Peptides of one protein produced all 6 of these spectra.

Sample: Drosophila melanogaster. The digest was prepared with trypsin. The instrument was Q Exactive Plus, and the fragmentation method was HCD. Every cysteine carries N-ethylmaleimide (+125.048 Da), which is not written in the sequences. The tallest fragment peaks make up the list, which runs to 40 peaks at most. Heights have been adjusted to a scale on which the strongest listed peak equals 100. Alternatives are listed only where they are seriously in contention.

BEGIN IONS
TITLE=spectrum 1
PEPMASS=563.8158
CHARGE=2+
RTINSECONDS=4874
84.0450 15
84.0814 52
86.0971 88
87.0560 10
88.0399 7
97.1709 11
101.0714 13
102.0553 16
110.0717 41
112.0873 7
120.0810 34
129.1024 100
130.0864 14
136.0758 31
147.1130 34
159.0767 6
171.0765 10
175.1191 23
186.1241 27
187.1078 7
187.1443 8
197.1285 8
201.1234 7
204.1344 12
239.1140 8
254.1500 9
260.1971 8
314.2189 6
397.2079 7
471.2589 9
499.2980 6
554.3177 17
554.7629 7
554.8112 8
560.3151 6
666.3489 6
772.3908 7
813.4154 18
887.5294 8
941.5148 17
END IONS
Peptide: GKKFDFSIGK
P(correct): 99%
Annotation:
| m/z | ion |
|---|---|
| 147.1130 | y1 |
| 204.1344 | y2 |
| 666.3489 | y6 |
| 813.4154 | y7 |
| 941.5148 | y8 |
| 471.2589 | y8++ |
| 186.1241 | b2 |
| 314.2189 | b3 |
| 129.1024 | y1-H2O |
| 130.0864 | y1-NH3 |
| 187.1078 | y2-NH3 |
| 554.8112 | precursor-H2O++ |
| 84.0814 | immonium K-NH3 |
| 86.0971 | immonium L/I |
| 88.0399 | immonium D |
| 120.0810 | immonium F |

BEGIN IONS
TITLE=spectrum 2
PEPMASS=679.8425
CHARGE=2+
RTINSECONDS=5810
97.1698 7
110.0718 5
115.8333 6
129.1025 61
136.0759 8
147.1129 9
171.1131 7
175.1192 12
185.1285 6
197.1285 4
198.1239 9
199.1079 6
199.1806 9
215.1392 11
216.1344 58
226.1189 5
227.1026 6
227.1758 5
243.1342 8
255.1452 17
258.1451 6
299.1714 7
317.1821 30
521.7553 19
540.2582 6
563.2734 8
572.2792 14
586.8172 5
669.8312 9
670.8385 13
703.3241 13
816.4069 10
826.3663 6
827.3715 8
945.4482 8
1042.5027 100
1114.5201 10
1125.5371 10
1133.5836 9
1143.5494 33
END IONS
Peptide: SKTPEIYMAYR
P(correct): 99%
Annotation:
| m/z | ion |
|---|---|
| 175.1192 | y1 |
| 540.2582 | y4 |
| 703.3241 | y5 |
| 816.4069 | y6 |
| 945.4482 | y7 |
| 1042.5027 | y8 |
| 521.7553 | y8++ |
| 1143.5494 | y9 |
| 572.2792 | y9++ |
| 216.1344 | b2 |
| 317.1821 | b3 |
| 1125.5371 | y9-H2O |
| 563.2734 | y9-H2O++ |
| 198.1239 | b2-H2O |
| 199.1079 | b2-NH3 |
| 299.1714 | b3-H2O |
| 670.8385 | precursor-H2O++ |
| 215.1392 | int EI-CO |
| 227.1026 | int PE |
| 243.1342 | int EI |
| 136.0759 | immonium Y |

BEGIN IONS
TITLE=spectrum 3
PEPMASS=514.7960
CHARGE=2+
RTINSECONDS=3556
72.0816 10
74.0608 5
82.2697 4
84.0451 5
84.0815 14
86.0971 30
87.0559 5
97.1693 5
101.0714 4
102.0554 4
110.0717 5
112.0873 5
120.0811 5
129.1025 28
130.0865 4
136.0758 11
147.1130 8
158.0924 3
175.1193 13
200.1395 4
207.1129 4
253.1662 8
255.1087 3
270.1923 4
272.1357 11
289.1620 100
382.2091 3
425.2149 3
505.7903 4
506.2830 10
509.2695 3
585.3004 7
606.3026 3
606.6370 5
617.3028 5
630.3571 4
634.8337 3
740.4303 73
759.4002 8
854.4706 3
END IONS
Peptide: LREILDNR
P(correct): 99%
Annotation:
| m/z | ion |
|---|---|
| 175.1193 | y1 |
| 289.1620 | y2 |
| 630.3571 | y5 |
| 759.4002 | y6 |
| 270.1923 | b2 |
| 740.4303 | b6 |
| 854.4706 | b7 |
| 158.0924 | y1-NH3 |
| 272.1357 | y2-NH3 |
| 253.1662 | b2-NH3 |
| 382.2091 | b3-NH3 |
| 505.7903 | precursor-H2O++ |
| 506.2830 | precursor-NH3++ |
| 84.0451 | immonium E-H2O |
| 86.0971 | immonium L/I |
| 87.0559 | immonium N |
| 102.0554 | immonium E |
| 112.0873 | immonium R-NH3 |

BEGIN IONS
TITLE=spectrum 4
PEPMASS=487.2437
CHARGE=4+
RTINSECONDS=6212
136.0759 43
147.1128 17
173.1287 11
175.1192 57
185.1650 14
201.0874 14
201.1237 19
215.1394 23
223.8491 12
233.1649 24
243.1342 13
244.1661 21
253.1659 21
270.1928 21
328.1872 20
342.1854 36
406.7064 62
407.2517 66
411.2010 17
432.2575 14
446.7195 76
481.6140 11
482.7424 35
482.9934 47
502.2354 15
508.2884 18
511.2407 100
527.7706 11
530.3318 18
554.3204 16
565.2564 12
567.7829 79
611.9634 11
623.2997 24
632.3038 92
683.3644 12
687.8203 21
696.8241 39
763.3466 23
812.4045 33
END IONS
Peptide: LRHFEELEATMERER
P(correct): 99%
Annotation:
| m/z | ion |
|---|---|
| 175.1192 | y1 |
| 411.2010 | y6++ |
| 446.7195 | y7++ |
| 511.2407 | y8++ |
| 567.7829 | y9++ |
| 632.3038 | y10++ |
| 696.8241 | y11++ |
| 270.1928 | b2 |
| 407.2517 | b3 |
| 554.3204 | b4 |
| 683.3644 | b5 |
| 342.1854 | b5++ |
| 812.4045 | b6 |
| 406.7064 | b6++ |
| 527.7706 | b8++ |
| 502.2354 | y8-H2O++ |
| 623.2997 | y10-H2O++ |
| 687.8203 | y11-H2O++ |
| 253.1659 | b2-NH3 |
| 482.7424 | precursor-H2O++++ |
| 482.9934 | precursor-NH3++++ |
| 201.0874 | int EA |
| 215.1394 | int EL-CO |
| 243.1342 | int EL |

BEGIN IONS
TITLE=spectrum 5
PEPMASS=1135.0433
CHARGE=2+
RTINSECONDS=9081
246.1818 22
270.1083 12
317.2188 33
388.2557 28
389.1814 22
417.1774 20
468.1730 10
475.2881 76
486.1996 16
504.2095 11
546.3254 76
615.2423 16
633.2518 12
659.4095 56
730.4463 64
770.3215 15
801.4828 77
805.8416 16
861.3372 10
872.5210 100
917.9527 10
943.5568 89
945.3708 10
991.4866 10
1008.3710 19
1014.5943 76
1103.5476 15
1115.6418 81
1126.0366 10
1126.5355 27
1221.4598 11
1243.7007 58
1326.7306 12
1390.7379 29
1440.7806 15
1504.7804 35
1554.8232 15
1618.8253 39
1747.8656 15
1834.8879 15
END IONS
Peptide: EGTFSENNM[Oxidation]QTAAAAALASAAVK
P(correct): 99%
Annotation:
| m/z | ion |
|---|---|
| 246.1818 | y2 |
| 317.2188 | y3 |
| 388.2557 | y4 |
| 475.2881 | y5 |
| 546.3254 | y6 |
| 659.4095 | y7 |
| 730.4463 | y8 |
| 801.4828 | y9 |
| 872.5210 | y10 |
| 943.5568 | y11 |
| 1014.5943 | y12 |
| 1115.6418 | y13 |
| 1243.7007 | y14 |
| 1390.7379 | y15 |
| 1504.7804 | y16 |
| 1618.8253 | y17 |
| 1747.8656 | y18 |
| 1834.8879 | y19 |
| 917.9527 | y19++ |
| 991.4866 | y20++ |
| 1326.7306 | y15-CH4SO |
| 1440.7806 | y16-CH4SO |
| 1554.8232 | y17-CH4SO |
| 270.1083 | b3-H2O |
| 417.1774 | b4-H2O |
| 504.2095 | b5-H2O |
| 633.2518 | b6-H2O |
| 861.3372 | b8-H2O |
| 1008.3710 | b9-H2O |
| 1126.0366 | precursor-H2O++ |
| 1126.5355 | precursor-NH3++ |

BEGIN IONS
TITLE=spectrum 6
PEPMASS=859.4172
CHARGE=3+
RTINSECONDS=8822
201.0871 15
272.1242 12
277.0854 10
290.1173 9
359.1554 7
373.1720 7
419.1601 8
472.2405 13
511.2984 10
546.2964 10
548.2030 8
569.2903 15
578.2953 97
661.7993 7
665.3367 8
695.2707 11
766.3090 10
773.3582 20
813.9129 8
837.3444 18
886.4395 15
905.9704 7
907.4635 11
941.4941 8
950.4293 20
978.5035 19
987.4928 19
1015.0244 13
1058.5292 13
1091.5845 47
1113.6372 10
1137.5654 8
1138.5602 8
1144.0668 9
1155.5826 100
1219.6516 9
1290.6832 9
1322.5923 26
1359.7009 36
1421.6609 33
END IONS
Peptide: AAM[Oxidation]EEFAAIKDEVPATIM[Oxidation]DNHLK
P(correct): 99%
Annotation:
| m/z | ion |
|---|---|
| 511.2984 | y4 |
| 773.3582 | y6 |
| 886.4395 | y7 |
| 987.4928 | y8 |
| 1058.5292 | y9 |
| 1155.5826 | y10 |
| 578.2953 | y10++ |
| 813.9129 | y14++ |
| 905.9704 | y16++ |
| 941.4941 | y17++ |
| 1015.0244 | y18++ |
| 1144.0668 | y20++ |
| 290.1173 | b3 |
| 419.1601 | b4 |
| 548.2030 | b5 |
| 695.2707 | b6 |
| 766.3090 | b7 |
| 837.3444 | b8 |
| 950.4293 | b9 |
| 1322.5923 | b12 |
| 661.7993 | b12++ |
| 1421.6609 | b13 |
| 1091.5845 | y10-CH4SO |
| 1137.5654 | y10-H2O |
| 1138.5602 | y10-NH3 |
| 546.2964 | y10-CH4SO++ |
| 569.2903 | y10-H2O++ |
| 277.0854 | int M[Oxidation]E |
| 373.1720 | int KDE |
| 472.2405 | int KDEV |

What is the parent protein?
Brahma associated protein 155 kDa (mor, Q9VF03).

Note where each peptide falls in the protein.
GKKFDFSIGK (110-119), LREILDNR (163-170), SKTPEIYMAYR (482-492), AAMEEFAAIKDEVPATIMDNHLK (749-771), EGTFSENNMQTAAAAALASAAVK (938-960), LRHFEELEATMERER (991-1005).

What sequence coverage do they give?
90 of 1209 residues; coverage 7%.